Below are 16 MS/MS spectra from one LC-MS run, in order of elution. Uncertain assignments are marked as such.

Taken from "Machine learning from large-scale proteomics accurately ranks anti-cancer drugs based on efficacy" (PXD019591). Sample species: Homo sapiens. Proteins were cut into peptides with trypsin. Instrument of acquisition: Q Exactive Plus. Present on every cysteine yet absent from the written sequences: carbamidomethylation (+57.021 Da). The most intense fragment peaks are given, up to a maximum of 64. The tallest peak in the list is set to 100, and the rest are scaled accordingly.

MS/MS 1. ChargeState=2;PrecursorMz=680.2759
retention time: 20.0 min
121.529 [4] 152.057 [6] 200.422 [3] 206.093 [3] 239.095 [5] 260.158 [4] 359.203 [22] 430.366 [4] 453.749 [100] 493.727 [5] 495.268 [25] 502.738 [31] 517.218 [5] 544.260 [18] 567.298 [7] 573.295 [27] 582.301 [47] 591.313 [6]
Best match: SST(ph)PPRQS(ph)PSR (medium) or S(ph)STPPRQS(ph)PSR (very low)
The fragments leave the site open.
Assigned peaks for the first candidate: y3 +PSR (359.203), y8(2+) (502.738), y8-H3PO4(2+) (453.749), y8-H2O(2+) (493.727), y9-H3PO4(2+) (544.260)

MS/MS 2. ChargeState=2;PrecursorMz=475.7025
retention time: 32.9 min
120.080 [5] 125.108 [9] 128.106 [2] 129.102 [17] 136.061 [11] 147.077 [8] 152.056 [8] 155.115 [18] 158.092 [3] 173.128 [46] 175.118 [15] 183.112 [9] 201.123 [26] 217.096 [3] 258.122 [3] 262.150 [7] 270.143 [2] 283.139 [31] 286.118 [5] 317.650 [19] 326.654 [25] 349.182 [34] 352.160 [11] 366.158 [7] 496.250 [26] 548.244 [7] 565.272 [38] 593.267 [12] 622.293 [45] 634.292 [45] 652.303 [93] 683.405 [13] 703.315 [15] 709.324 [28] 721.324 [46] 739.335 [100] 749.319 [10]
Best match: LSSS(ph)FSSR (high)
Monoisotopic mass: 949.3906 Da
Assigned peaks: y1 +R (175.118), y2 +S (262.150), y3 +S (349.182), y4 +F (496.250), b2 +LS (201.123), y1-NH3 (158.092), y5-H3PO4 (565.272), y5-H3PO4(2+) (283.139), y6-H3PO4 (652.303), y6-H3PO4(2+) (326.654), y7-H3PO4 (739.335), b2-H2O (183.112), b3-H2O (270.143), a2 (173.128), imm F (120.080)

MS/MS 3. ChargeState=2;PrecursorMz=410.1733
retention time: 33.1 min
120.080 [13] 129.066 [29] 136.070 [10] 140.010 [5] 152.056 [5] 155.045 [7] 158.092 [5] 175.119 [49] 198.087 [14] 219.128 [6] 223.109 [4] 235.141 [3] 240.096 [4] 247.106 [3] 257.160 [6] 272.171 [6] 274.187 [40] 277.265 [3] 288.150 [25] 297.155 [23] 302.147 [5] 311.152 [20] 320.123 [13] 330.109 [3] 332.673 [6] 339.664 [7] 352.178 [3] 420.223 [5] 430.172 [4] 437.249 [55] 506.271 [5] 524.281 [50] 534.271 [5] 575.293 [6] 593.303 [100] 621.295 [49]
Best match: GAS(ph)SYVR (high)
Monoisotopic mass: 818.3324 Da
Assigned peaks: y1 +R (175.119), y2 +V (274.187), y3 +Y (437.249), y4 +S (524.281), b2 +GA (129.066), y1-NH3 (158.092), y2-NH3 (257.160), y3-NH3 (420.223), y4-H2O (506.271), y5-H3PO4 (593.303), y5-H3PO4(2+) (297.155), y6-H3PO4(2+) (332.673), b3-H3PO4 (198.087)

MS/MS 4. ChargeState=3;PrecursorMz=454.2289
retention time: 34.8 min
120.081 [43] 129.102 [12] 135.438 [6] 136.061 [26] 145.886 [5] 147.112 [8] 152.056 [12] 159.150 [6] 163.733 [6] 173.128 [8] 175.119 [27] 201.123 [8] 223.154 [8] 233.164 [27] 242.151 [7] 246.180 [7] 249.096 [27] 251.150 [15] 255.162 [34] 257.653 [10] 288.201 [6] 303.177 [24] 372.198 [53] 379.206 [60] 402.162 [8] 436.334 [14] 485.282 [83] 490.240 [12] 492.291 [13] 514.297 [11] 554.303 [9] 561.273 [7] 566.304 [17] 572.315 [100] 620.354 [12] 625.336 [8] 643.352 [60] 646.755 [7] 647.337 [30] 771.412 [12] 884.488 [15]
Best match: LQHLQASLS(ph)QR (high)
Monoisotopic mass: 1359.6660 Da
Assigned peaks: y1 +R (175.119), y2 +Q (303.177), b2 +LQ (242.151), b3 +H (379.206), b4 +L (492.291), b5 +Q (620.354), y3-H3PO4 (372.198), y4-H3PO4 (485.282), y5-H3PO4 (572.315), y6-H3PO4 (643.352), y7-H3PO4 (771.412), y8-H3PO4 (884.488), internal SL-CO (173.128), internal SL (201.123), internal HL-CO (223.154), internal HL (251.150)

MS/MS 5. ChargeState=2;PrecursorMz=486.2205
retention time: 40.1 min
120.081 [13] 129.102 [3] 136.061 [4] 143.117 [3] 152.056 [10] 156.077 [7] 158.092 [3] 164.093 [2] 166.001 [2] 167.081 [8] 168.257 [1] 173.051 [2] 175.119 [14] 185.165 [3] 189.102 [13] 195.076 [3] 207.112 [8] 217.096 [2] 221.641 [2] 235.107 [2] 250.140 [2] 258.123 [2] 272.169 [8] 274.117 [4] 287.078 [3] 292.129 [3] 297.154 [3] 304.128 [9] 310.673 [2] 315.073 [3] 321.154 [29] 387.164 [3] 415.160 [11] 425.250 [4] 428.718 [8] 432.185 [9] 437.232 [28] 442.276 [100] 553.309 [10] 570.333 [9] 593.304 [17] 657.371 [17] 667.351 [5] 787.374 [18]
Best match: S(ph)FSQPGLR (high)
Monoisotopic mass: 970.4273 Da
Assigned peaks: y1 +R (175.119), y4 +PGL (442.276), y4(2+) (221.641), y5 +Q (570.333), y6 +S (657.371), b2 +S(ph)F (315.073), y1-NH3 (158.092), y4-NH3 (425.250), y5-NH3 (553.309), b2-H3PO4 (217.096), b3-H3PO4 (304.128), b4-H3PO4 (432.185), a2 (287.078), precursor-H3PO4(2+) (437.232), internal FS-CO (207.112), internal FS (235.107), imm F (120.081)

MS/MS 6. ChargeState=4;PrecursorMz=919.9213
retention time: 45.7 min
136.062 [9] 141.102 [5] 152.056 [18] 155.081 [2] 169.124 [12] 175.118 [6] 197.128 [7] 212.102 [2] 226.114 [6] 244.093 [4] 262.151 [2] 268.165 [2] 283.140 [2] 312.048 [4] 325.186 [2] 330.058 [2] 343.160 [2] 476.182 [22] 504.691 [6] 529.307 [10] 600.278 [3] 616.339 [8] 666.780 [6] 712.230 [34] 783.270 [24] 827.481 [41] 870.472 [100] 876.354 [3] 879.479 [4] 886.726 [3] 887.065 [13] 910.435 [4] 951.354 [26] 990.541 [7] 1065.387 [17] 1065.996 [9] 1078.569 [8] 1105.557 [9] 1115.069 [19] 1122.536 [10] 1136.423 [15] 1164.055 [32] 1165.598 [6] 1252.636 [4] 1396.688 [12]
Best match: KLQLGTSQEGQGQTAS(ph)HGELLTPVAGGPAAGCCCR (very low) or KLQLGTS(ph)QEGQGQTASHGELLTPVAGGPAAGCCCR (very low) or KLQLGTSQEGQGQT(ph)ASHGELLTPVAGGPAAGCCCR (very low) or KLQLGT(ph)SQEGQGQTASHGELLTPVAGGPAAGCCCR (very low)
The fragments leave the site open.
Assigned peaks for the first candidate: y1 +R (175.118), y5 (712.230), y6 +A (783.270), y8 +PA (951.354), y8(2+) (476.182), y9(2+) +G (504.691), y10 +G (1065.387), y11 +A (1136.423), y13(2+) +PV (666.780), b20(2+) (1065.996), b21(2+) +L (1122.536), b22-H2O(2+) (1164.055), internal GGP (212.102), internal PVA (268.165), internal AGGP (283.140), internal PVAG (325.186)

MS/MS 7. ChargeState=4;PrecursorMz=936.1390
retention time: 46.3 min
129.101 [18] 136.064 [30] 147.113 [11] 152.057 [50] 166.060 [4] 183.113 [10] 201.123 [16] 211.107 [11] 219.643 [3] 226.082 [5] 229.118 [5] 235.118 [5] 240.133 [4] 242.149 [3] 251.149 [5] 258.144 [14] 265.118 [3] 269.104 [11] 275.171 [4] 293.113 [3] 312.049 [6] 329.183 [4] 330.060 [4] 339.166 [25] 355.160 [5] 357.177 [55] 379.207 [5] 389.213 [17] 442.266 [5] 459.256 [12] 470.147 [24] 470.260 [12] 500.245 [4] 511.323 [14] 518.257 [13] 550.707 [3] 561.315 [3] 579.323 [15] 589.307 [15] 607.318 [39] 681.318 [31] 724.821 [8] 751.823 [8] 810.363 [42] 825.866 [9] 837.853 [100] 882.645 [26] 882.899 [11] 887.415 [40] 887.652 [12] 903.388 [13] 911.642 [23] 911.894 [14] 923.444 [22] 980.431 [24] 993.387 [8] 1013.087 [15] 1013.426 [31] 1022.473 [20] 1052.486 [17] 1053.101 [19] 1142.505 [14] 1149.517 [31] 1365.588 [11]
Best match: EVQIHPDSDQIS(ph)GLHGNSFHS(ph)EDEIEYENQK (low) or EVQIHPDSDQISGLHGNS(ph)FHS(ph)EDEIEYENQK (very low) or EVQIHPDS(ph)DQISGLHGNSFHS(ph)EDEIEYENQK (very low)
The fragments leave the site open.
Assigned peaks for the first candidate: y1 +K (147.113), y2 +Q (275.171), y3 +N (389.213), y4 +E (518.257), y5 +Y (681.318), y6 +E (810.363), y7 +I (923.444), y8 +E (1052.486), b2 +EV (229.118), b3 +Q (357.177), b4 +I (470.260), b5 +H (607.318), b10 (1149.517), y1-H2O (129.101), y2-NH3 (258.144), y4-H2O (500.245), y11-H3PO4 (1365.588), y12-H3PO4(2+) (751.823), b2-H2O (211.107), b3-H2O (339.166), b5-H2O (589.307), b19-H3PO4(2+) (1022.473), a2 (201.123), a3 (329.183), a4 (442.266), a5 (579.323), precursor-H3PO4(4+) (911.642), internal HP (235.118), internal QI (242.149), internal IH (251.149), internal EY-CO (265.118), internal EY (293.113), internal QIH (379.207), precursor-H3PO4(4+) 13C (911.894)

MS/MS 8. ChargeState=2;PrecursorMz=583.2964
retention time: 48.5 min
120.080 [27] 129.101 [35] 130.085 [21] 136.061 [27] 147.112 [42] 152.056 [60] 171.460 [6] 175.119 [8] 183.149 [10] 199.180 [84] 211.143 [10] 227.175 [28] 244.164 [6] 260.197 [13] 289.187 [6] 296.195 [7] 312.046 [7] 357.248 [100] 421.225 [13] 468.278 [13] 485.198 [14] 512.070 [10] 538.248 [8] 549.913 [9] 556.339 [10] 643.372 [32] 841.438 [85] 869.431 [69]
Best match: LLS(ph)ESAQPLK (high)
Monoisotopic mass: 1164.5792 Da
Assigned peaks: y1 +K (147.112), y2 +L (260.197), y3 +P (357.248), y5 +AQ (556.339), y6 +S (643.372), b2 +LL (227.175), y1-H2O (129.101), y1-NH3 (130.085), y4-NH3 (468.278), y8-H3PO4 (841.438), y8-H3PO4(2+) (421.225), b3-H3PO4 (296.195), a2 (199.180), internal PL-CO (183.149), internal PL (211.143)

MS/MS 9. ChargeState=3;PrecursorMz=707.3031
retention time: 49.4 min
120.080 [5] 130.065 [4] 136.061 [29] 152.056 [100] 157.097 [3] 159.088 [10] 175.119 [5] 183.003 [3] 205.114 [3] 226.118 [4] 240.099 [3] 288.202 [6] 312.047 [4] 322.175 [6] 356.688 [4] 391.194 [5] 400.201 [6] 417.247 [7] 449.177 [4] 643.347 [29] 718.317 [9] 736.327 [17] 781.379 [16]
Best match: EAEHLSSPWGESS(ph)PEELR (low) or EAEHLSS(ph)PWGESSPEELR (very low) or EAEHLSSPWGES(ph)SPEELR (very low)
The fragments leave the site open.
Assigned peaks for the first candidate: y1 +R (175.119), y2 +L (288.202), y3 +E (417.247), y5 +PE (643.347), y5(2+) (322.175), y6-H3PO4(2+) (356.688), y7-H3PO4(2+) (400.201), b4-H2O (449.177), b7-H2O (736.327)

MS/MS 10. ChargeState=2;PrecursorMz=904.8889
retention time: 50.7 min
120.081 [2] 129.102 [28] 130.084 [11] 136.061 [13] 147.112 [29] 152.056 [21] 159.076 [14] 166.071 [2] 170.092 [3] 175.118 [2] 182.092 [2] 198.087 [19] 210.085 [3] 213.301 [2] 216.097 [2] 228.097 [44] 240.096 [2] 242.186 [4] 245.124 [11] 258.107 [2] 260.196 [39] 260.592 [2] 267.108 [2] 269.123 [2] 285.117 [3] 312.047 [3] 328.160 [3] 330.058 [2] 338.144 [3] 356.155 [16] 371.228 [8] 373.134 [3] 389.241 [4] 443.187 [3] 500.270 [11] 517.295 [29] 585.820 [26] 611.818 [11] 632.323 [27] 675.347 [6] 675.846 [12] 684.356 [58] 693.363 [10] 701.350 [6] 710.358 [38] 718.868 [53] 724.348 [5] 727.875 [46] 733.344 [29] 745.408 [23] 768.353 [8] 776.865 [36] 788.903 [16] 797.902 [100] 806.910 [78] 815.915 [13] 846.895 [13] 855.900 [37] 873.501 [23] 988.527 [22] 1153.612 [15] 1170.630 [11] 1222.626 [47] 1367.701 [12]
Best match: SAS(ph)QSS(ph)LDKLDQELK (medium) or SASQS(ph)S(ph)LDKLDQELK (very low)
The fragments leave the site open.
Assigned peaks for the first candidate: y1 +K (147.112), y2 +L (260.196), y3 +E (389.241), y4 +Q (517.295), y5 +D (632.323), y6 +L (745.408), y7 +K (873.501), y8 +D (988.527), b2 +SA (159.076), y1-H2O (129.102), y1-NH3 (130.084), y2-H2O (242.186), y3-H2O (371.228), y4-NH3 (500.270), y10-H3PO4 (1170.630), y10-H3PO4(2+) (585.820), y12-H3PO4(2+) (693.363), y12-H2O(2+) (733.344), y13-H3PO4(2+) (776.865), b3-H3PO4 (228.097), b4-H3PO4 (356.155), b5-H3PO4 (443.187), precursor-H3PO4(2+) (855.900), internal QS-H2O (198.087), internal QS (216.097), internal QE-H2O (240.096), internal QE (258.107), internal DQE (373.134)

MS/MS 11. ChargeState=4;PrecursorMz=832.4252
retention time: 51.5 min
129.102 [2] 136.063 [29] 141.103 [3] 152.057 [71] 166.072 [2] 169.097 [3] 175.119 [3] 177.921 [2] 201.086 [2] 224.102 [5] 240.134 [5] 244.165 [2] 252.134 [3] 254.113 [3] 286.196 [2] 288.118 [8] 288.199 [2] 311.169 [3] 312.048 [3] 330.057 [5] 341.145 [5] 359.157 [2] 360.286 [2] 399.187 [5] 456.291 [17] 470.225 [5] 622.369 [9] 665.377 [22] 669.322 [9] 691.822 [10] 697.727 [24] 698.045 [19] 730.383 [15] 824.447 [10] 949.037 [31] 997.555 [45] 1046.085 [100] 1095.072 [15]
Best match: ESAAPAAAPTAEAPPPSVVTRPEPQALPS(ph)PAIR (fairly high)
Monoisotopic mass: 3325.6708 Da
Assigned peaks: y1 +R (175.119), y2 +I (288.199), y4 +PA (456.291), y19(3+) (698.045), y20(2+) +P (1095.072), y20(3+) (730.383), b3 +ESA (288.118), b4 +A (359.157), b8 (669.322), y6-H3PO4 (622.369), y18-H3PO4(2+) (949.037), y19-H3PO4(2+) (997.555), y20-H3PO4(2+) (1046.085), b4-H2O (341.145), internal AP-CO (141.103), internal AP (169.097), internal AE (201.086), internal AAP (240.134), internal AAPA (311.169), internal PTAE (399.187), internal PTAEA (470.225)

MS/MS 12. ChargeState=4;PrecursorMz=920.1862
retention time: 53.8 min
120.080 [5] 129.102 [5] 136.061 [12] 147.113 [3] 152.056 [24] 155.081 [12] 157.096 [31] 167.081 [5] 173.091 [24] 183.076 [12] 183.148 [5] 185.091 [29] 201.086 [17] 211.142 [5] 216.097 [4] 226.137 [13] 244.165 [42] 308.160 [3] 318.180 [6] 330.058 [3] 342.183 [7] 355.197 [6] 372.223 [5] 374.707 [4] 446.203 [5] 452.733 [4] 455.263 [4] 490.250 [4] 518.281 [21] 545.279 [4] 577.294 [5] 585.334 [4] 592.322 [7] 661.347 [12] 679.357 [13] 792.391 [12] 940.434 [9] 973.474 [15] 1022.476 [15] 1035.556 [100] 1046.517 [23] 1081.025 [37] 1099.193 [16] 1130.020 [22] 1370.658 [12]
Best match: EAPSPLMIHSPQMSQFQSLTHQS(ph)PPQQNVQPK (low) or EAPSPLMIHSPQMSQFQS(ph)LTHQSPPQQNVQPK (very low) or EAPSPLMIHSPQMSQFQSLT(ph)HQSPPQQNVQPK (very low) or EAPSPLMIHS(ph)PQMSQFQSLTHQSPPQQNVQPK (very low)
The fragments leave the site open.
Assigned peaks for the first candidate: y1 +K (147.113), y2 +P (244.165), y3 +Q (372.223), y5 +NV (585.334), y9 (1035.556), y9(2+) (518.281), y17(2+) (1022.476), y19(2+) +SQ (1130.020), b2 +EA (201.086), y1-H2O (129.102), y3-NH3 (355.197), y16-NH3(2+) (940.434), b2-H2O (183.076), b6-H2O (577.294), a2 (173.091), internal PS-CO (157.096), internal PS-H2O (167.081), internal PL-CO (183.148), internal PS (185.091), internal PL (211.142), internal SQ (216.097), internal PLM (342.183), internal PLMIH (592.322), internal PLMIHS (679.357), imm F (120.080)

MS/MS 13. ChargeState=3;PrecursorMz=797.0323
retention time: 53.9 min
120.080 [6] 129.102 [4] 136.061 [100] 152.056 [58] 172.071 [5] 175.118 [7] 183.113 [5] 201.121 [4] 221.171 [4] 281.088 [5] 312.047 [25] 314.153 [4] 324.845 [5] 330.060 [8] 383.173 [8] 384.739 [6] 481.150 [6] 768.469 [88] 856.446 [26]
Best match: S(ph)LMS(ph)VSGAETVNGEVPATPVKR (fairly high)
Monoisotopic mass: 2388.0797 Da
Assigned peaks: y1 +R (175.118), y7 (768.469), y7(2+) (384.739), y17(2+) (856.446), b2 +S(ph)L (281.088), b2-H3PO4 (183.113), b3-H3PO4 (314.153), b4-H3PO4 (481.150)

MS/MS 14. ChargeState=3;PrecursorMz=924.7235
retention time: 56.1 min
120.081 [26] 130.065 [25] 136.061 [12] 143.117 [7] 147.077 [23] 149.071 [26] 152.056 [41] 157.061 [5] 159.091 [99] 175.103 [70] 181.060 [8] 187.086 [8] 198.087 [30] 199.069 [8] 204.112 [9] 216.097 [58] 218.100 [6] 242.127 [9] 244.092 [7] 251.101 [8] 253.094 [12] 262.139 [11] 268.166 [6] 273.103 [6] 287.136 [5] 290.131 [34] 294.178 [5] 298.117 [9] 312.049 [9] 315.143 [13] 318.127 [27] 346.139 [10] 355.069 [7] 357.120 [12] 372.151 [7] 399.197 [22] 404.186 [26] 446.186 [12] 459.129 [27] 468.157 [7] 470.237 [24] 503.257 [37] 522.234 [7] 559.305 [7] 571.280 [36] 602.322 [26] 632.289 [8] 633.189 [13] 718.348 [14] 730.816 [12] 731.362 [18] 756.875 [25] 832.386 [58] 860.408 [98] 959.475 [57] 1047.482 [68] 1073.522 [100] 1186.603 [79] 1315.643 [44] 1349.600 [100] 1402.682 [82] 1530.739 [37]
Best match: SSSQY(ph)IESFWQSSQSQNFTAHDK (low) or SS(ph)SQYIESFWQSSQSQNFTAHDK (very low) or SSS(ph)QYIESFWQSSQSQNFTAHDK (very low) or S(ph)SSQYIESFWQSSQSQNFTAHDK (very low)
The fragments leave the site open.
Assigned peaks for the first candidate: y2 +DK (262.139), y3 +H (399.197), y4 +A (470.237), y5 +T (571.280), y6 +F (718.348), y7 +N (832.386), y9 +SQ (1047.482), y12 +SSQ (1349.600), b5 (633.189), y13-NH3(2+) (730.816), b2-H2O (157.061), b3-H2O (244.092), b4-H2O (372.151), a2 (147.077), internal SQY(ph) (459.129), imm F (120.081), imm W (159.091)

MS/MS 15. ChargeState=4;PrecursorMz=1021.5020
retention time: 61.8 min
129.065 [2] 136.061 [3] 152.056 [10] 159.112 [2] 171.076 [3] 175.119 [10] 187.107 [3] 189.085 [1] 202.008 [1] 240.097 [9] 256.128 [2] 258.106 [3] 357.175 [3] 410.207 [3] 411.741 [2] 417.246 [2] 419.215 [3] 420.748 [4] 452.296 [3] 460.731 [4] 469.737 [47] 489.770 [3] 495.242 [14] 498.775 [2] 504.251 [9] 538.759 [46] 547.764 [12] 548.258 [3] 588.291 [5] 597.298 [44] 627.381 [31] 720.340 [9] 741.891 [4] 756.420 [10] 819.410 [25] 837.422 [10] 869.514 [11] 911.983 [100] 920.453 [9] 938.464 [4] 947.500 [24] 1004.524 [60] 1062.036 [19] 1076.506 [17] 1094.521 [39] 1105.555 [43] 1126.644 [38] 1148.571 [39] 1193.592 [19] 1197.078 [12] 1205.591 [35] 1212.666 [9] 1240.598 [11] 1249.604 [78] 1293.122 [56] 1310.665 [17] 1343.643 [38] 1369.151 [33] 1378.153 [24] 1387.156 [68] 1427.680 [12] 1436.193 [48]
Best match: RLS(ph)ITSVTSSVVSTSSNSSDNAPSRPGSDGSILEPLLER (medium) or RLSIT(ph)SVTSSVVSTSSNSSDNAPSRPGSDGSILEPLLER (very low) or RLSITS(ph)VTSSVVSTSSNSSDNAPSRPGSDGSILEPLLER (very low)
The fragments leave the site open.
Assigned peaks for the first candidate: y1 +R (175.119), y3 +LE (417.246), y5 +PL (627.381), y6 +E (756.420), y7 +L (869.514), y10 +GSI (1126.644), y14(2+) (741.891), y17(2+) +PSR (911.983), y18(2+) +A (947.500), y19(2+) +N (1004.524), y20(2+) +D (1062.036), y21(2+) +S (1105.555), y24(2+) +SNS (1249.604), y25(2+) +S (1293.122), y26(2+) +T (1343.643), y27(2+) +S (1387.156), b7 (837.422), b7(2+) (419.215), b8 +T (938.464), b8(2+) (469.737), b12 (1310.665), b27(2+) (1378.153), y23-H2O(2+) (1197.078), y24-H2O(2+) (1240.598), y28-H2O(2+) (1427.680), b4-H3PO4 (452.296), b6-H2O (720.340), b7-H2O (819.410), b7-H2O(2+) (410.207), b8-H2O (920.453), b8-H3PO4(2+) (420.748), b8-H2O(2+) (460.731), b9-H2O(2+) (504.251), b10-H2O (1094.521), b10-H2O(2+) (547.764), b10-NH3(2+) (548.258), b11-H2O (1193.592), b11-H2O(2+) (597.298), b27-H2O(2+) (1369.151), internal SV-CO (159.112), internal TS-H2O (171.076), internal SV (187.107), internal TS (189.085), internal APS (256.128)

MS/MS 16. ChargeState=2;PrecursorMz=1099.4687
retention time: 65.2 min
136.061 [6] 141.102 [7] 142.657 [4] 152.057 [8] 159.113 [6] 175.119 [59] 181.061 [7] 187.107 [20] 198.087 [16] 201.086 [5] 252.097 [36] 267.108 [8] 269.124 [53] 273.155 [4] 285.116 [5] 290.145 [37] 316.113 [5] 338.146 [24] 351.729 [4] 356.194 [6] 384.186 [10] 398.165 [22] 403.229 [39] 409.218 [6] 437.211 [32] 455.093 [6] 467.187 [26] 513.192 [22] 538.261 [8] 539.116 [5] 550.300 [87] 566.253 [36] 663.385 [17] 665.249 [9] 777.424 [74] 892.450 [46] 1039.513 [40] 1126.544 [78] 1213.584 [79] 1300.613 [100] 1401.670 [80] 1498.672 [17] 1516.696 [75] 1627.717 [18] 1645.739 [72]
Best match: VSS(ph)QAEDTSSSFDNLFIDR (fairly high)
Monoisotopic mass: 2196.9212 Da
Assigned peaks: y1 +R (175.119), y2 +D (290.145), y3 +I (403.229), y4 +F (550.300), y5 +L (663.385), y6 +N (777.424), y7 +D (892.450), y8 +F (1039.513), y9 +S (1126.544), y10 +S (1213.584), y11 +S (1300.613), y12 +T (1401.670), y13 +D (1516.696), y14 +E (1645.739), b2 +VS (187.107), y13-H2O (1498.672), y14-H2O (1627.717), b4-H3PO4 (384.186), a2 (159.113), internal AE (201.086), internal AED (316.113)